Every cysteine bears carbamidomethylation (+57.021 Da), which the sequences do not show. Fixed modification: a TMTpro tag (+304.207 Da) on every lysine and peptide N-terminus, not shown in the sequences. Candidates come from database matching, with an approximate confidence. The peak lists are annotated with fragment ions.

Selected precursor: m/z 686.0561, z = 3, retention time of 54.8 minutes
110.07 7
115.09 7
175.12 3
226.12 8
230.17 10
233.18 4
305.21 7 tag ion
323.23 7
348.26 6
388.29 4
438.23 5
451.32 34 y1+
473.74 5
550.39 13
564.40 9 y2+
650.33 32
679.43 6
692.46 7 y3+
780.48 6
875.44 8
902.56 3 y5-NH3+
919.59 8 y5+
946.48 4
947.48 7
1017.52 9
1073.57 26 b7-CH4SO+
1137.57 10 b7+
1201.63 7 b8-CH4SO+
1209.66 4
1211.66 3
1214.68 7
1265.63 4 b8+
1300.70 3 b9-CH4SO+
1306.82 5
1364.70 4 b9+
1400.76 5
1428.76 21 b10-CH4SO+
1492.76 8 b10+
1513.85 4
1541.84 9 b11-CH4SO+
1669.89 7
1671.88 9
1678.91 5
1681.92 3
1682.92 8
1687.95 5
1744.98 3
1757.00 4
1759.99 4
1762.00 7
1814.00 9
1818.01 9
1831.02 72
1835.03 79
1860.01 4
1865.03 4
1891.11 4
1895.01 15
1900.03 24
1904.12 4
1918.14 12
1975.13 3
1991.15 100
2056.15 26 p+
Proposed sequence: MM[Oxidation]RPVSDQVQIK - toss-up, 50%; alternatively M[Oxidation]MRPVSDQVQIK - toss-up, 40%
The peaks do not settle the modification site.
Source protein: PAT complex subunit CCDC47 (Ccdc47, Q5U2X6) | Protein positions: 237-248 | Taxon: Rattus norvegicus
Probable co-eluting peptide: ESEPQAAADATEVK (3+, m/z 685.37): y2+ 550.39, b3+ 650.33, y3+ 679.43, y4+ 780.48, b5+ 875.44, b6+ 946.48, b7+ 1017.52

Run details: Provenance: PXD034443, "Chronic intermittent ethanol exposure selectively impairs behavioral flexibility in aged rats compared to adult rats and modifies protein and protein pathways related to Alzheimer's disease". The sample under study is from Rattus norvegicus. The sample: material: hippocampus; time: young adult (8 weeks old at start); tmt mix: ethanol gavage and water gavage rats; fraction: 8. Proteins were digested with trypsin. Acquired on Q Exactive HF.